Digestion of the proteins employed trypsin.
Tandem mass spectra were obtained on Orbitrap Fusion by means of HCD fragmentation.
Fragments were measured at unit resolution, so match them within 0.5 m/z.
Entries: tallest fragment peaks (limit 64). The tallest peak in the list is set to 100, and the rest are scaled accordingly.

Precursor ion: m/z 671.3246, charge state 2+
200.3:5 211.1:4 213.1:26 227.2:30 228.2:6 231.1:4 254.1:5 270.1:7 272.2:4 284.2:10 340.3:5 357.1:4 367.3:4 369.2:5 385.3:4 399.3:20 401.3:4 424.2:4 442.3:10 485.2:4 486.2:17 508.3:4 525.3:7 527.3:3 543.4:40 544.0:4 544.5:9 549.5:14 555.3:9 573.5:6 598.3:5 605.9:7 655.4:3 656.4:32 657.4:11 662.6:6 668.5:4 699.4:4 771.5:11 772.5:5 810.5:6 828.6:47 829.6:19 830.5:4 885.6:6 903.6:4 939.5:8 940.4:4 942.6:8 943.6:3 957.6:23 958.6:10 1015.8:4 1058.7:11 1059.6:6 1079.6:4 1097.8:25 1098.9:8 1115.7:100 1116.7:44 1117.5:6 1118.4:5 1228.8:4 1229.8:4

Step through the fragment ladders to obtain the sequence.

Precursor m/z 671.3246 at 2+ works out to 1340.635 Da neutral mass.

Starting from water plus a proton (19.018), the y series reads from the C-terminus:
y2 213.1: +194.1 = a gap, perhaps G + H, or P + P
y3 399.3: +186.2 = W
y4 486.2: +86.9 = S
y5 543.4: +57.2 = G
y6 656.4: +113.0 = L/I
y7 771.5: +115.1 = D
y8 828.6: +57.1 = G
y9 957.6: +129.0 = E
y10 1058.7: +101.1 = T
y11 1115.7: +57.0 = G
y12 1228.8: +113.1 = L/I
From the final y ion to the full peptide (MH+): 112.8 = L/I

Here is the b series, read from the N-terminus and starting from a proton (1.007):
b2 227.2: +226.2 = a gap, perhaps E + P, or L/I + L/I
b3 284.2: +57.0 = G
b4 385.3: +101.1 = T

So far the sequence reads LLGTEGDLGSW{194.1}, with masses in place of the unread parts. L is written for L/I.

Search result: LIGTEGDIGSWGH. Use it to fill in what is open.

194.1 Da is GH, whose residues add up to 194.080.
The peptide's calculated mass is 1340.636 Da.

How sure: 99%
Ions assigned: 213.1: y(2) | 227.2: b(2) | 284.2: b(3) | 367.3: b(4)-18 | 385.3: b(4) | 399.3: y(3) | 486.2: y(4) | 525.3: y(5)-18 | 543.4: y(5) | 549.5: y(11)-18^2 | 656.4: y(6) | 657.4: y(6) isotope | 662.6: precursor-18^2 | 668.5: b(7)-18 | 771.5: y(7) | 772.5: y(7) isotope | 810.5: y(8)-18 | 828.6: y(8) | 829.6: y(8) isotope | 939.5: y(9)-18 | 940.4: y(9)-18 isotope | 957.6: y(9) | 958.6: y(9) isotope | 1058.7: y(10) | 1059.6: y(10) isotope | 1115.7: y(11) | 1116.7: y(11) isotope | 1228.8: y(12)